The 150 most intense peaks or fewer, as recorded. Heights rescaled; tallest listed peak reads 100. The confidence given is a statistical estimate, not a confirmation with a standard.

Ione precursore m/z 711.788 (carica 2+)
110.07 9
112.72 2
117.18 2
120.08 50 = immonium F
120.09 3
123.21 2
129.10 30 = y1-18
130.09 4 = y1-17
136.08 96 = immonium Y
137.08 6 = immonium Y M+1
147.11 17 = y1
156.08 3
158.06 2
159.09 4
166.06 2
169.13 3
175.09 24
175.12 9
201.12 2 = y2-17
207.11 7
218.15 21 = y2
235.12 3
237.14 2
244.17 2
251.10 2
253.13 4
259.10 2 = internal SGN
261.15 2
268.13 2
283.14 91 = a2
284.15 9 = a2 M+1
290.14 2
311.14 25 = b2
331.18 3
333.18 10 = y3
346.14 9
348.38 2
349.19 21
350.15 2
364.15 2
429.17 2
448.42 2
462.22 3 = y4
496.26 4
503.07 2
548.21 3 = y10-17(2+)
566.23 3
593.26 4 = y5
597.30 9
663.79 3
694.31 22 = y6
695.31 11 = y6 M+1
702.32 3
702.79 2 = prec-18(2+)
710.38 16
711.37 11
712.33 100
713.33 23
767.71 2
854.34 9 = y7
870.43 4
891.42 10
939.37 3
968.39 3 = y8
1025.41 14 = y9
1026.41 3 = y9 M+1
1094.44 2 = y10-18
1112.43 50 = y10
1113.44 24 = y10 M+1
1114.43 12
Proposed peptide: YFSGNC(+57.02)TMEDAK
Conf.: 99%
PTMs: carbamidomethylation on C6
Molecular formula: C59H87N15O22S2
Protein: Dipeptidyl peptidase 3 (DPP3, Q9NY33)
Species: Homo sapiens
Measured neutral mass: 1421.561 Da
Stretches of unproven order: Y1-F2

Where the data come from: The sample material stems from Homo sapiens. Fragmentation used: HCD.